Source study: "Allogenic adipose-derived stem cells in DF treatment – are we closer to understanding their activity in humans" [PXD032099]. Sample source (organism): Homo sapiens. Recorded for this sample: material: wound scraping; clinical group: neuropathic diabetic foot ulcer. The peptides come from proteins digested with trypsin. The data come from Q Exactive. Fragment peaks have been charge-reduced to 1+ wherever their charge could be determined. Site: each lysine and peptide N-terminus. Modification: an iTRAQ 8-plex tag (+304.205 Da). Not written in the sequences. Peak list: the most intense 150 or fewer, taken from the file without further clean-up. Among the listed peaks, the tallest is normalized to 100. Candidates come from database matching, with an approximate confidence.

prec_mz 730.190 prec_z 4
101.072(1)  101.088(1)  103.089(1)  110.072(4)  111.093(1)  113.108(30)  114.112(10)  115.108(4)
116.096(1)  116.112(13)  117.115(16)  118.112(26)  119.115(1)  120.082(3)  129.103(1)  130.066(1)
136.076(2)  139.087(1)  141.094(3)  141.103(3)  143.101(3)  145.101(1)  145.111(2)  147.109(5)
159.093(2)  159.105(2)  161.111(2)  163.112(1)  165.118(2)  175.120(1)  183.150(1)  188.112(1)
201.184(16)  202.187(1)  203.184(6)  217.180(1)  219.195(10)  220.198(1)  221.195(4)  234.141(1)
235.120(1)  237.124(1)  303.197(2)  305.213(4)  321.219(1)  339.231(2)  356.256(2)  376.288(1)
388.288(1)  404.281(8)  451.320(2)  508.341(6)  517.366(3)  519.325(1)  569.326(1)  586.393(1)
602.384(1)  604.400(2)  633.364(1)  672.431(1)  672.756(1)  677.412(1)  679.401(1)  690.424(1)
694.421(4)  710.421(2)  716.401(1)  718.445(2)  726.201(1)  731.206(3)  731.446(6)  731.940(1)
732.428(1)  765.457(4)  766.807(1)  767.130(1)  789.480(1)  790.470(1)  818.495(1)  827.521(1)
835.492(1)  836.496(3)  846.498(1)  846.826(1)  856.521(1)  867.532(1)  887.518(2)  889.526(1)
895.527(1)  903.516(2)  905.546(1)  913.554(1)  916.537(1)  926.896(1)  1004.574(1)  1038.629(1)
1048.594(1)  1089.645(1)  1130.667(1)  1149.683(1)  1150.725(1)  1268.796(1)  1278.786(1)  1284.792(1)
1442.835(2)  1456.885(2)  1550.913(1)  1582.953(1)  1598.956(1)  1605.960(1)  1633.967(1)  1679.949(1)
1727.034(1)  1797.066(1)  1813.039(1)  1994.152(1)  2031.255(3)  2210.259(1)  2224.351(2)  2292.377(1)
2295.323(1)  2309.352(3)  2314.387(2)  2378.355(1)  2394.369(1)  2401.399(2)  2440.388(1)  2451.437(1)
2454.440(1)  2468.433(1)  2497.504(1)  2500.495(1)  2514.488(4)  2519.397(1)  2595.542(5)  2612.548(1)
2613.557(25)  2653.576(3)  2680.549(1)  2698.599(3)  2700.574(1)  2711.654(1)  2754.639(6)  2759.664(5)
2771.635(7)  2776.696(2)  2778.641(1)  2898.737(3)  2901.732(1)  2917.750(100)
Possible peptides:
  VLSP(ox)ADKTNVKAAWGK (confidence 65%)
Precursor neutral mass: 2916.731 Da
What each peak is: 113.108 = reporter ion, 114.112 = reporter ion, 115.108 = reporter ion, 116.112 = reporter ion, 117.115 = reporter ion, 118.112 = reporter ion, 119.115 = reporter ion, 159.093 = W immonium, 305.213 = tag ion, 376.288 = a1, 404.281 = b1, 451.320 = y1, 508.341 = y2, 517.366 = b2, 586.393 = b3-H2O, 604.400 = b3, 672.431 = y10 3+, 694.421 = y3, 710.421 = b8-NH3 2+, 718.445 = b12 3+, 765.457 = y4, 836.496 = y5, 903.516 = b6, 1268.796 = y6, 1550.913 = b9, 1582.953 = y9, 2224.351 = b13, 2314.387 = y13, 2401.399 = y14, 2514.488 = y15, 2917.750 = parent